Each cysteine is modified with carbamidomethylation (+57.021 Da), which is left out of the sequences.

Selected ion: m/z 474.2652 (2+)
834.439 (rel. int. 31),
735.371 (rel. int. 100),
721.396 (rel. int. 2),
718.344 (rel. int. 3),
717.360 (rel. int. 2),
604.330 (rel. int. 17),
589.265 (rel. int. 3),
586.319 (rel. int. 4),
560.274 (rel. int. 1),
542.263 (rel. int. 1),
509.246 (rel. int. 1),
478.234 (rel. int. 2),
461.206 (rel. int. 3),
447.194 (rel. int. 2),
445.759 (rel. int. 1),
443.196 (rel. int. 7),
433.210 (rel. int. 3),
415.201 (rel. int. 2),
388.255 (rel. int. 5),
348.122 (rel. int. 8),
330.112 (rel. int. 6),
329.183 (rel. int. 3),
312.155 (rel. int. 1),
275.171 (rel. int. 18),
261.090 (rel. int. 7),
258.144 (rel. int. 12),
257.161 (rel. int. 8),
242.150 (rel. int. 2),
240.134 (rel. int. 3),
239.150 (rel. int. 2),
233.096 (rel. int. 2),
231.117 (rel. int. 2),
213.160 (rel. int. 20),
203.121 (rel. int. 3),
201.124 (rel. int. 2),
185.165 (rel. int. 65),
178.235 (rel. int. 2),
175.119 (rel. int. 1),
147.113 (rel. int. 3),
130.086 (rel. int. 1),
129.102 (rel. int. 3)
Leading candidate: IVMESIQK
ID confidence: very strong, 99%
PTMs: none
Chemical formula: C41H74N10O13S
Theoretical neutral mass: 946.5158 Da
Explained intensity: 91%
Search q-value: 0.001
Residues the ladder does not order: E4-S5
Peak identities: 147.113: y1 | 275.171: y2 | 388.255: y3 | 604.330: y5 | 735.371: y6 | 834.439: y7 | 213.160: b2 | 560.274: b5 | 129.102: y1-H2O | 130.086: y1-NH3 | 257.161: y2-H2O | 258.144: y2-NH3 | 586.319: y5-H2O | 717.360: y6-H2O | 718.344: y6-NH3 | 542.263: b5-H2O | 185.165: a2 | 201.124: SI internal | 203.121: VM-CO internal | 231.117: VM internal | 233.096: ME-CO internal | 242.150: IQ internal | 261.090: ME internal | 329.183: SIQ internal | 330.112: MES-H2O internal | 348.122: MES internal | 447.194: VMES internal | 461.206: MESI internal

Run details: The study covers Spodoptera frugiperda and Trichoplusia ni. Conditions of this sample: strain: High Five; material: cells; extract: tryptic peptides, high pH reversed-phase prefractionated; method: MaxQuant Andromeda peak list, HCD FTMS. Protein digestion was performed with trypsin. Fragment m/z values are singly charged equivalents where a charge could be assigned, and as recorded otherwise.